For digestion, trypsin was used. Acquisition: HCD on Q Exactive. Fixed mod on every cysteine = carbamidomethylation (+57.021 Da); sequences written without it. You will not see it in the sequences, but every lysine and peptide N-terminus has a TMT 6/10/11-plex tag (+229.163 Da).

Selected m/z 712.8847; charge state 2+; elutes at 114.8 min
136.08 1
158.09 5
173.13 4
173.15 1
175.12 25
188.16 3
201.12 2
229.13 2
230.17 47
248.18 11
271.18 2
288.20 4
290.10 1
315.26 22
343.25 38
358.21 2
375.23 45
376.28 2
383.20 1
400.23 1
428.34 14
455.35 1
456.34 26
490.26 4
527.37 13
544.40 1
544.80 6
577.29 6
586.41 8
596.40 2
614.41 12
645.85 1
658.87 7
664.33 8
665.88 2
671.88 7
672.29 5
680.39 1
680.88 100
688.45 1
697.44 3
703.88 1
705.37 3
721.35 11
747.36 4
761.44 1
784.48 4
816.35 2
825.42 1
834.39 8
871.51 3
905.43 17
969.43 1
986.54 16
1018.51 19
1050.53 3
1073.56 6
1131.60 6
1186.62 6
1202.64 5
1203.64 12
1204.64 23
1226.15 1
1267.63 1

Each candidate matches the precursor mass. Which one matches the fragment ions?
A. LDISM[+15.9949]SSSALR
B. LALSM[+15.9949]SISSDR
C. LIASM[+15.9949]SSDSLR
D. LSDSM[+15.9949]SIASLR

C = LIASM[+15.9949]SSDSLR. Count of matched b and y ions: 3 for A, 7 for B, 13 for C and 5 for D.

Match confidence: almost certain
Identified fragments:
175.12: y1+
288.20: y2+
375.23: y3+
490.26: y4+
577.29: y5+
664.33: y6+
969.43: y9+
343.25: b1+
456.34: b2+
527.37: b3+
614.41: b4+
761.44: b5+
1050.53: b8+
158.09: y1-NH3+
271.18: y2-NH3+
358.21: y3-NH3+
747.36: y7-CH4SO+
834.39: y8-CH4SO+
905.43: y9-CH4SO+
1018.51: y10-CH4SO+
596.40: b4-H2O+
697.44: b5-CH4SO+
784.48: b6-CH4SO+
871.51: b7-CH4SO+
986.54: b8-CH4SO+
1073.56: b9-CH4SO+
315.26: a1+
428.34: a2+
586.41: a4+
680.88: prec-CH4SO++
703.88: prec-H2O++
290.10: int. SSD
230.17: intact tag